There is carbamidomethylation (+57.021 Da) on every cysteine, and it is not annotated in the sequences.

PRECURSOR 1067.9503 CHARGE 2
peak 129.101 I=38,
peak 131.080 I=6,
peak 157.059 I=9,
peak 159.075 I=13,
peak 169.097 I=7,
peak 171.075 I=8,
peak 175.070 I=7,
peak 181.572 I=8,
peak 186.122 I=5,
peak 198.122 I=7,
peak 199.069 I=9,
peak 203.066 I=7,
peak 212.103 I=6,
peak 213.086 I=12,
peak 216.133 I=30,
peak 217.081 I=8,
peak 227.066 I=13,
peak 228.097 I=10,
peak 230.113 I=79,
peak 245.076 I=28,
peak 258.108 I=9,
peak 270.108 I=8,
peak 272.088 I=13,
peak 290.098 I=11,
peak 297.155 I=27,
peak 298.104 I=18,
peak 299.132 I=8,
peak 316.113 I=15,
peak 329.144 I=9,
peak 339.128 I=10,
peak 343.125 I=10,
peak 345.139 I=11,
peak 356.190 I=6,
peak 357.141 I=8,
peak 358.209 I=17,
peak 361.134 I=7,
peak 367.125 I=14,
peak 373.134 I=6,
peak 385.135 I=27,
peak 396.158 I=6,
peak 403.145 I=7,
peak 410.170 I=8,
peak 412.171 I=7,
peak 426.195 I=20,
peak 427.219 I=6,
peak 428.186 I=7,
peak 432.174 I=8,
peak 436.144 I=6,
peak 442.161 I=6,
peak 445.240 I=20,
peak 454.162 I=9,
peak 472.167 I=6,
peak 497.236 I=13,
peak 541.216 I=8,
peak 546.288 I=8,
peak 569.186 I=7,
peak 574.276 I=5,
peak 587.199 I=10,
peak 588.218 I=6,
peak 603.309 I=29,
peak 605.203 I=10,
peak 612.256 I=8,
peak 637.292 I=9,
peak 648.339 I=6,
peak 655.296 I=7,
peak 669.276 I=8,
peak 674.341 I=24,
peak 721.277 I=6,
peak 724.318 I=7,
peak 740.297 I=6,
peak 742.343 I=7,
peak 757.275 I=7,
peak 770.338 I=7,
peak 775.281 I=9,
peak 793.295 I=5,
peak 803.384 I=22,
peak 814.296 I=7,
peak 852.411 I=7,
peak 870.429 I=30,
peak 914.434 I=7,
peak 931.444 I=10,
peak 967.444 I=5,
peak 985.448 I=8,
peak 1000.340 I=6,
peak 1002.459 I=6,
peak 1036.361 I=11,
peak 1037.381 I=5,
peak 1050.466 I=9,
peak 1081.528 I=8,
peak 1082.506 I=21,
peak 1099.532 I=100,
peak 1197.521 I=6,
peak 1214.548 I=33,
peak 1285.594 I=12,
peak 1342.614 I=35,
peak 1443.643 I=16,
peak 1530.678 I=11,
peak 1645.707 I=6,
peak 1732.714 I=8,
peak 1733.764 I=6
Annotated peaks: 1099.532 -> y11 | 230.113 -> y2 | 1342.614 -> y14 | 1214.548 -> y12 | 216.133 -> int(SK) | 603.309 -> y6 | 245.076 -> b2 | 297.155 -> int(PAQ) | 385.135 -> b4-18 | 674.341 -> y7 | 803.384 -> y8 | 1082.506 -> y11-17 | 445.240 -> y4 | 426.195 -> int(PAQE) | 298.104 -> b3-18 | 358.209 -> y3 | 1443.643 -> y15 | 316.113 -> b3 | 159.075 -> int(AS) | 227.066 -> b2-18 | 497.236 -> int(PAQEA) | 272.088 -> int(SSD-18) | 1285.594 -> y13 | 213.086 -> y2-17 | 345.139 -> int(TGAD) | 290.098 -> int(SSD) | 1530.678 -> y16 | 1036.361 -> b11 | 587.199 -> b6-18 | 605.203 -> b6 | 931.444 -> y9 | 329.144 -> int(AQE) | 258.108 -> int(QE) | 775.281 -> b8-18 | 157.059 -> int(SS-18) | 985.448 -> y10-17 | 217.081 -> a2 | 546.288 -> y5 | 1081.528 -> y11-18 | 203.066 -> int(SD) | 198.122 -> int(SK-18) | 914.434 -> y9-17 | 169.097 -> int(PA) | 361.134 -> int(DASS) | 403.145 -> b4 | 175.070 -> int(SS) | 472.167 -> b5-18 | 212.103 -> y2-18 | 131.080 -> int(AS-28) | 1197.521 -> y12-17 | 1645.707 -> y17 | 793.295 -> b8
Possible sequences:
1. EDASSDSTGADPAQEAGTSKPN [confident, 99%]
Calculated mass: 2133.8934 Da
Precursor mass error: -3.5 ppm
Explained intensity: 68%
Backbone bonds with an ion: 18 of 21
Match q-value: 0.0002
Species: Homo sapiens
Order taken from the database: E1-D2, P12-A13, P21-N22

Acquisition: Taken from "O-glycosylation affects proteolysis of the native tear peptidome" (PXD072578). Organism(s): Homo sapiens. The sample: material: tear fluid; extract: endogenous peptides (10 kDa filtrate). Measurement was carried out with no protease digestion. Run on Orbitrap Eclipse, fragmented with HCD.